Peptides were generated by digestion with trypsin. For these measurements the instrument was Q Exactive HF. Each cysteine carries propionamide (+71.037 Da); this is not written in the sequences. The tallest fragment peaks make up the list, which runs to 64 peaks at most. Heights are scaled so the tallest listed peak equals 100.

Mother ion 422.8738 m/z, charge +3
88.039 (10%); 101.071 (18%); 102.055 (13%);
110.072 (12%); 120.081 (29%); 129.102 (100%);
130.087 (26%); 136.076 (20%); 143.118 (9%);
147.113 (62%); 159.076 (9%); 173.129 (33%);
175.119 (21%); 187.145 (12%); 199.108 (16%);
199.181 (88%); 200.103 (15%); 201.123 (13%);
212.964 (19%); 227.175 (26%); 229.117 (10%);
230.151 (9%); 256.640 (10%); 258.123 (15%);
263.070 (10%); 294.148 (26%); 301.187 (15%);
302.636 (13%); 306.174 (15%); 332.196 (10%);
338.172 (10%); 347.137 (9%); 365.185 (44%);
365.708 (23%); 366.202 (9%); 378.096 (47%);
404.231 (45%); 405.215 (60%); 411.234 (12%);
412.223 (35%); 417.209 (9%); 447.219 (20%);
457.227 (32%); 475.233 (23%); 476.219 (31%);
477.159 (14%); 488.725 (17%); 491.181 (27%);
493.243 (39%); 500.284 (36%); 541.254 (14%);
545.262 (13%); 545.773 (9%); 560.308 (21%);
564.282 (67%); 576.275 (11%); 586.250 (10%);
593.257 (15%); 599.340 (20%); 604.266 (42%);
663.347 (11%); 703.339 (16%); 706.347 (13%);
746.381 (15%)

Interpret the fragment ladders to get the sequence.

The precursor, m/z 422.8738 with charge state 3+, has neutral mass 1265.600 Da.

y ions in order from the C-terminus, measured from water plus a proton (19.018):
y1 147.113: +128.095 = K
y2 294.148: +147.035 = M(+15.99)
y3 365.185: +71.037 = A
y4 493.243: +128.058 = Q
y5 564.282: +71.039 = A
y6 663.347: +99.065 = V
Remainder from the last y ion to MH+: 603.26 = an unresolved gap

b series, N-terminal residue first, counted from a proton (1.007):
b2 227.175: +226.168 = a gap consistent with L/I + L/I
b4 457.227: +230.052 = a gap consistent with D + D
b5 604.266: +147.039 = M(+15.99)
b6 703.339: +99.073 = V

What the steps support is <226.168><230.052>M[+15.9949]VAQAM[+15.9949]K; they leave the rest open.

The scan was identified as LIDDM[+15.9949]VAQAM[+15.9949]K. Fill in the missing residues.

226.168: LI, 226.168 by calculation
230.052: DD, 230.054 by calculation
Whole peptide: calculated 1265.600 Da, measured 1265.600.

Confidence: near certain
Labelled peaks:
129.102 → y1-H2O+
199.181 → a2+
564.282 → y5+
147.113 → y1+
378.096 → DDM[+15.9949] internal
365.185 → y3+
604.266 → b5+
493.243 → y4+
500.284 → y5-CH4SO+
457.227 → b4+
476.219 → y4-NH3+
491.181 → IDDM[+15.9949] internal
227.175 → b2+
130.087 → y1-NH3+
294.148 → y2+
475.233 → y4-H2O+
101.071 → imm Q
703.339 → b6+
746.381 → y7-CH4SO+
301.187 → y3-CH4SO+
663.347 → y6+
586.250 → b5-H2O+
88.039 → imm D
230.151 → y2-CH4SO+
347.137 → QAM[+15.9949] internal